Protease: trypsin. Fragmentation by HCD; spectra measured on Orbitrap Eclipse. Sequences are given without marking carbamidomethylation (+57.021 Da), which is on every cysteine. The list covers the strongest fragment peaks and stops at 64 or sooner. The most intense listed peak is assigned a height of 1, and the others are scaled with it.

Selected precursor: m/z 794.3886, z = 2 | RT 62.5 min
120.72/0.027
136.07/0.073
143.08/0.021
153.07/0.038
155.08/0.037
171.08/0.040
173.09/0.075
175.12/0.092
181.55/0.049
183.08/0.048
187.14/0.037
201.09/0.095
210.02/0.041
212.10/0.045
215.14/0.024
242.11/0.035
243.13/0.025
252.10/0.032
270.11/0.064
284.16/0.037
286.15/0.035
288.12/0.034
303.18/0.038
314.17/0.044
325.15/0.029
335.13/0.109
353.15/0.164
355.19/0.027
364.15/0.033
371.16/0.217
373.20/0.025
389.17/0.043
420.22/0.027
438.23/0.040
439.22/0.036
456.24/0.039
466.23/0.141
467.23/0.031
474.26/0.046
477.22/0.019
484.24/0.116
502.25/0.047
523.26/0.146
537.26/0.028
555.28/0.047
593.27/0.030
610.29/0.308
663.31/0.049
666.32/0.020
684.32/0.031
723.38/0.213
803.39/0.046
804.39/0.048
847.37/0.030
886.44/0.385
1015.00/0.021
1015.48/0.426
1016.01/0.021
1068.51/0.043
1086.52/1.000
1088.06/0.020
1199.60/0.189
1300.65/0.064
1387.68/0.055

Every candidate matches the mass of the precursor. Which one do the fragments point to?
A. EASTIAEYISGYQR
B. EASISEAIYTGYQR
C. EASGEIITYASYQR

Option A, EASTIAEYISGYQR.

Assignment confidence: 0.99
Fragment ions:
m/z 136.07: immonium Y
m/z 173.09: a2
m/z 175.12: y1
m/z 183.08: b2-H2O
m/z 187.14: internal TI-CO
m/z 201.09: b2
m/z 215.14: internal TI
m/z 270.11: b3-H2O
m/z 286.15: y2-NH3
m/z 288.12: b3
m/z 303.18: y2
m/z 314.17: internal IAE
m/z 364.15: internal AEY
m/z 371.16: b4-H2O
m/z 373.20: internal ASTI
m/z 389.17: b4
m/z 466.23: y3
m/z 474.26: a5
m/z 484.24: b5-H2O
m/z 502.25: b5
m/z 523.26: y4
m/z 555.28: b6-H2O
m/z 593.27: y5-NH3
m/z 610.29: y5
m/z 684.32: b7-H2O
m/z 723.38: y6
m/z 847.37: b8-H2O
m/z 886.44: y7
m/z 1015.48: y8
m/z 1068.51: y9-H2O
m/z 1086.52: y9
m/z 1199.60: y10
m/z 1300.65: y11
m/z 1387.68: y12